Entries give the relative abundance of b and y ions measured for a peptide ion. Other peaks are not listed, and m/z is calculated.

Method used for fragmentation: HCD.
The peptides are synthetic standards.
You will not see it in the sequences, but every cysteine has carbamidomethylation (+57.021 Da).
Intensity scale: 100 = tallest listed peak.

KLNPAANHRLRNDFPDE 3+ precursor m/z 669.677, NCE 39
148.060 13 y1
242.186 19 b2
263.087 23 y2
356.229 16 b3
360.140 100 y3
501.783 5 b9++
507.209 24 y4
595.356 2 b6
649.815 10 y10++
706.837 3 y11++
742.355 15 y12++
750.911 10 b13++
777.874 12 y13++
826.400 85 y14++
883.422 57 y15++
892.380 3 y7
939.964 30 y16++
1005.464 8 y8

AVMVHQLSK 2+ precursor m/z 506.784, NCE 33
147.113 19 y1
171.113 52 b2
234.145 20 y2
302.153 24 b3
306.677 21 y5++
347.229 7 y3
356.211 16 y6++
401.222 2 b4
421.731 44 y7++
471.265 12 y8++
475.287 26 y4
538.281 6 b5
612.346 88 y5
666.339 11 b6
711.415 58 y6
779.423 4 b7
842.455 100 y7
866.455 3 b8
941.524 3 y8

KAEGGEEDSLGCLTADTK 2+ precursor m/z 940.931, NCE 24
147.113 15 y1
248.160 100 y2
329.182 37 b3
363.187 38 y3
434.225 29 y4
535.272 36 y5
572.267 24 b6
816.337 48 b8
817.354 39 b16++
841.365 28 y16++
865.408 33 y8
867.878 27 b17++
876.883 31 y17++
1065.525 51 y10
1180.551 27 y11
1346.589 25 b13
1447.637 31 b14
1552.680 38 y15
1633.701 80 b16
1734.749 22 b17

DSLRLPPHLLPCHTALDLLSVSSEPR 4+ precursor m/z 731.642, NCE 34
175.119 54 y1
272.172 61 y2
341.698 27 b6++
390.224 7 b7++
401.214 7 y3
458.754 57 b8++
472.251 8 b4
488.246 22 y4
512.942 10 b13+++
515.296 39 b9++
546.624 7 b14+++
570.303 15 b15+++
571.838 21 b10++
575.278 69 y5
585.336 14 b5
608.333 8 y11++
632.328 7 y17+++
646.340 78 b17+++
674.347 39 y6
700.379 32 b12++
761.379 100 y7
819.433 15 b14++
854.951 16 b15++
874.463 27 y8
891.446 9 y16++
911.493 10 b16++
969.007 36 b17++
987.547 12 y9
1025.549 11 b18++
1102.574 13 y10
1142.668 13 b10

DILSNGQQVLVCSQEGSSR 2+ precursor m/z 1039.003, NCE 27
175.119 5 y1
229.118 18 b2
262.151 6 y2
342.202 9 b3
406.204 16 y4
429.234 5 b4
535.247 7 y5
600.299 7 b6
663.306 8 y6
728.357 7 b7
739.357 3 y13++
750.338 26 y7
824.889 4 y15++
856.416 14 b8
868.405 11 y16++
910.368 100 y8
924.947 12 y17++
955.484 17 b9
1009.437 65 y9
1068.568 10 b10
1122.521 79 y10
1167.637 9 b11
1221.589 37 y11
1349.648 24 y12
1477.706 8 y13
1534.728 18 y14
1648.771 7 y15
1735.803 8 y16

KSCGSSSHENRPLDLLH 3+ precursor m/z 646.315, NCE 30
156.077 100 y1
216.134 3 b2
249.140 1 y4++
269.161 9 y2
376.165 1 b3
382.245 7 y3
416.174 1 b8++
433.186 1 b4
480.696 1 b9++
489.280 5 y8++
497.272 2 y4
520.218 1 b5
553.801 1 y9++
607.250 2 b6
615.768 3 b11++
622.331 1 y10++
665.847 1 y11++
694.282 1 b7
707.409 2 y6
709.363 2 y12++
720.836 2 b13++
752.879 2 y13++
778.350 25 b14++
781.390 7 y14++
831.341 1 b8
834.892 20 b15++
861.405 10 y15++
891.434 40 b16++
904.921 20 y16++
960.384 2 b9
977.553 1 y8
1106.595 1 y9
1230.528 1 b11

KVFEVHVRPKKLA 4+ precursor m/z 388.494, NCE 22
203.139 4 y2
228.171 2 b2
278.694 1 y5++
316.875 31 y8+++
331.234 1 y3
332.531 1 b8+++
349.898 100 y9+++
356.745 2 y6++
375.239 3 b3
392.912 2 y10+++
406.279 47 y7++
441.935 90 y11+++
450.279 5 b11+++
474.809 56 y8++
474.958 81 y12+++
487.973 13 b12+++
504.282 19 b4
524.343 23 y9++
556.382 2 y5
588.864 45 y10++
603.350 5 b5
610.867 4 b10++
662.398 38 y11++

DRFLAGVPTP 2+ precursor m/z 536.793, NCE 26
116.071 34 y1
314.171 26 y3
380.211 4 b7++
428.737 4 b8++
479.261 3 b9++
660.346 8 b6
759.415 100 b7
957.515 48 b9

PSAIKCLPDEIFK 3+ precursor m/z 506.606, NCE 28
147.113 16 y1
185.092 14 b2
204.136 4 y3++
256.129 12 b3
294.181 15 y2
329.173 21 b6++
369.213 13 b4
374.697 33 y6++
385.715 29 b7++
407.265 4 y3
431.239 4 y7++
491.755 5 b9++
497.308 5 b5
511.255 3 y8++
536.308 12 y4
556.276 12 b10++
575.302 15 y9++
612.818 5 b11++
631.844 9 y10++
651.335 10 y5
657.339 7 b6
667.363 29 y11++
710.879 83 y12++
748.388 100 y6
770.423 10 b7
861.472 9 y7
1021.502 12 y8
1111.545 3 b10
1149.597 3 y9

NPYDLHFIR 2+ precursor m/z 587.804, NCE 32
175.119 28 y1
212.103 12 b2
286.669 14 y4++
288.203 15 y2
343.211 15 y5++
375.166 13 b3
400.724 9 y6++
435.271 46 y3
482.256 29 y7++
490.193 12 b4
530.782 97 y8++
572.330 65 y4
603.277 3 b5
685.414 54 y5
740.336 3 b6
800.441 100 y6
887.405 2 b7
963.505 48 y7
1000.489 1 b8
1060.557 5 y8

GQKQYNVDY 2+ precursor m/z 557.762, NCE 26
182.081 66 y1
186.087 23 b2
297.108 100 y2
303.156 1 b5++
314.182 5 b3
360.177 10 b6++
396.177 5 y3
409.711 9 b7++
442.241 13 b4
467.225 24 b8++
510.219 3 y4
529.251 1 y8++
605.304 15 b5
673.283 3 y5
719.347 17 b6
818.416 29 b7
929.436 16 y7
933.442 25 b8

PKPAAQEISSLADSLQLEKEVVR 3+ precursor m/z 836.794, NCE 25
175.119 1 y1
226.155 13 b2
394.245 1 b4
465.282 1 b5
502.298 1 y4
557.335 1 y9++
593.341 1 b6
600.851 1 y10++
630.393 1 y5
658.364 1 y11++
693.883 1 y12++
698.359 1 b14++
722.383 1 b7
759.436 1 y6
793.941 1 y14++
818.931 1 b16++
835.467 1 b8
837.457 100 y15++
872.520 1 y7
893.999 1 y16++
958.520 1 y17++
1000.579 1 y8
1022.550 2 y18++
1058.068 2 y19++
1093.587 1 y20++
1118.097 1 b21++
1142.113 26 y21++
1200.695 1 y10
1386.759 1 y12